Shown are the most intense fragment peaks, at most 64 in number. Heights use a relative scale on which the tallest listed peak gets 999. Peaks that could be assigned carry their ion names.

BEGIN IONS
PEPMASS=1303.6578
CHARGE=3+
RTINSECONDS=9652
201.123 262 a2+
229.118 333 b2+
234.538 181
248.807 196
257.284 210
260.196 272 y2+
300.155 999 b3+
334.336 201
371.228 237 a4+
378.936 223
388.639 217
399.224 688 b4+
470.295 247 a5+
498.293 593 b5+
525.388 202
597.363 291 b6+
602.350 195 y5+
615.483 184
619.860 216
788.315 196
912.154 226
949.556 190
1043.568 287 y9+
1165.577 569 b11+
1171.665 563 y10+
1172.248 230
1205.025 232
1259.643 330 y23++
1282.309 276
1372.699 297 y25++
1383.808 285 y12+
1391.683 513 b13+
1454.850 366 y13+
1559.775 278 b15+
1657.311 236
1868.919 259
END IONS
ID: VEAVVVSTQHDPEPAGM[+15.9949]SEAEFQAVIKNDVIENVIK
Certainty: very likely, 90%
Lower-ranked matches: none
Mods: oxidation on M17
Molecular formula: C170H274N44O59S
Theoretical neutral mass: 3907.9513 Da
Cleavages seen: 14 of 35
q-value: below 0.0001
Source protein: S-adenosylmethionine synthase (metK, Q8KEG7)
Protein positions: 190-225
Neutral mass: 3907.952 Da
Stretches of unproven order: V1-E2, S7-D11, P12-E13, P14-A15, G16-Q23, V25-I26, N28-I31, E32-V34, I35-K36

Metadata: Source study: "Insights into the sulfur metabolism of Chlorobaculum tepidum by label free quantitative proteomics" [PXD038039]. Organism of origin: Chlorobaculum tepidum TLS. Sample conditions: material: whole cell lysate; time: 20 hours post incubation. Digestion enzyme: trypsin. MS/MS fragmentation: HCD.